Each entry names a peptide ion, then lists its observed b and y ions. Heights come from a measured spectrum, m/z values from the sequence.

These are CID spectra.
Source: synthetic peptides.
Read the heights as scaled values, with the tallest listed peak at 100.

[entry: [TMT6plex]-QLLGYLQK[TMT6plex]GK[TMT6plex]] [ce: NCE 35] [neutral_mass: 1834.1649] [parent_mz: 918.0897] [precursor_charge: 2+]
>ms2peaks
1251.782 100.0 y7; 804.482 60.0 b5; 471.313 57.0 b2; 584.397 56.0 b3; 790.555 52.0 y3; 739.479 48.0 y9++; 1031.698 47.0 y5; 358.229 44.0 b1; 1364.867 41.0 y8; 1477.951 41.0 y9;
641.418 25.0 b4; 1045.624 24.0 b7; 701.945 22.0 b8++; 433.297 21.0 y2; 1402.882 21.0 b8; 376.276 20.0 y1; 730.456 18.0 b9++; 1194.761 18.0 y6; 682.937 13.0 y8++; 626.395 12.0 y7++;
1459.904 9.0 b9; 516.352 6.0 y5++; 597.884 5.0 y6++

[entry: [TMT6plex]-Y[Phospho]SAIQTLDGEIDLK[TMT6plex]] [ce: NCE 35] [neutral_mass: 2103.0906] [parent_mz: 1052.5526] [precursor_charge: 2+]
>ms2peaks
903.535 100.0 y6; 1201.570 88.0 b8; 489.360 48.0 y2; 1615.745 32.0 b12; 1018.562 30.0 y7; 973.459 27.0 b6; 744.353 24.0 b4; 872.412 23.0 b5; 376.276 21.0 y1; 717.471 18.0 y4;
473.200 16.0 b1; 1232.694 16.0 y9; 604.387 12.0 y3; 631.269 12.0 b3; 1131.646 11.0 y8; 1500.719 11.0 b11; 1631.905 11.0 y13; 1086.543 10.0 b7; 1728.829 10.0 b13; 846.513 8.0 y5;
1360.752 8.0 y10; 1387.634 8.0 b10; 1473.836 6.0 y11; 560.232 5.0 b2; 737.422 5.0 y11++; 772.940 5.0 y12++; 816.456 5.0 y13++; 1258.592 4.0 b9; 680.880 3.0 y10++; 1544.873 3.0 y12

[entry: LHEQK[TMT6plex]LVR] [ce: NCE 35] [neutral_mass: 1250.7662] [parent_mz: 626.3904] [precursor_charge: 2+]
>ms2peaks
569.848 100.0 y7++; 539.335 55.0 b7++; 436.798 46.0 y5++; 1077.662 46.0 b7; 1001.630 41.0 y6; 251.150 32.0 b2; 489.800 32.0 b6++; 501.319 31.0 y6++; 872.588 22.0 y5; 433.258 20.0 b5++;
380.193 19.0 b3; 508.251 15.0 b4; 978.593 13.0 b6; 744.529 11.0 y4; 865.509 9.0 b5; 274.187 5.0 y2; 387.271 5.0 y3; 372.768 2.0 y4++; 175.119 1.0 y1; 254.629 1.0 b4++